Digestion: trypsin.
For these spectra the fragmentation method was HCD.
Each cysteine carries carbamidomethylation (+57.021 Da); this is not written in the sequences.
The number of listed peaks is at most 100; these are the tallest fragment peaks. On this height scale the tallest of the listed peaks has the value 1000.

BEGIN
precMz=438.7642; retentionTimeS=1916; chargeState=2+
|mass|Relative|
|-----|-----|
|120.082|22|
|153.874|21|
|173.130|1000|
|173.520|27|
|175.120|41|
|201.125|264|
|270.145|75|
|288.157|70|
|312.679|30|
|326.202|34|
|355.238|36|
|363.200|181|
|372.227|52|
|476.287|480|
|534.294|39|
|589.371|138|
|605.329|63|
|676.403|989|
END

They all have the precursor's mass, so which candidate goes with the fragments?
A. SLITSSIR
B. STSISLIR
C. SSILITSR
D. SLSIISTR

SLSIISTR (D).

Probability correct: 0.99
Labelled peaks:
* 173.130 = a2
* 175.120 = y1
* 201.125 = b2
* 270.145 = b3-18
* 288.157 = b3
* 363.200 = y3
* 476.287 = y4
* 589.371 = y5
* 676.403 = y6